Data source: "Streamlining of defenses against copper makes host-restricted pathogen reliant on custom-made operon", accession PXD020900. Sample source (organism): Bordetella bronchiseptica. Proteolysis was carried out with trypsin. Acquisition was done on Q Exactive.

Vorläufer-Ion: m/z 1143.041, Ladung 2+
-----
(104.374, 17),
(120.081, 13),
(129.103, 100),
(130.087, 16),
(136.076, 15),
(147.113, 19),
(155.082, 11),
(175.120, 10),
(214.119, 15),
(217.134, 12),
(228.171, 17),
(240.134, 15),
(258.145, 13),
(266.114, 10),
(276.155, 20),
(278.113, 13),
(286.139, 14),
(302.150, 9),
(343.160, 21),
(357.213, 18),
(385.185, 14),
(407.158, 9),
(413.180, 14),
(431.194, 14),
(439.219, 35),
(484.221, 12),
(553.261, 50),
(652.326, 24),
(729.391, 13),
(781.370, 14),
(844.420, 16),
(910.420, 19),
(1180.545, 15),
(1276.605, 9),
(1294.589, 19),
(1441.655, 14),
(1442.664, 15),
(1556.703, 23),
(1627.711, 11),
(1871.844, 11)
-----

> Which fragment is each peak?
y1 147.113; y2 276.155; y3 439.219; y4 553.261; y5 652.326; y6 781.370; y7 910.420; y10 1180.545; y11 1294.589; y12 1441.655; y13 1556.703; y14 1627.711; y16 1871.844; b2 228.171; b3 357.213; b7 729.391; b8 844.420; b12 1276.605; y1-H2O 129.103; y1-NH3 130.087; y2-H2O 258.145; int. GP 155.082; int. NV 214.119; int. NY 278.113; int. GPF 302.150; int. NVE 343.160; int. NGNV 385.185; int. NYE 407.158; int. EGPF 431.194; F immonium 120.081; Y immonium 136.076; y12 13C 1442.664

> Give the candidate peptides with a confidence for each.
VKEGPFADFNGNVEEVNYEK (confident, 99%)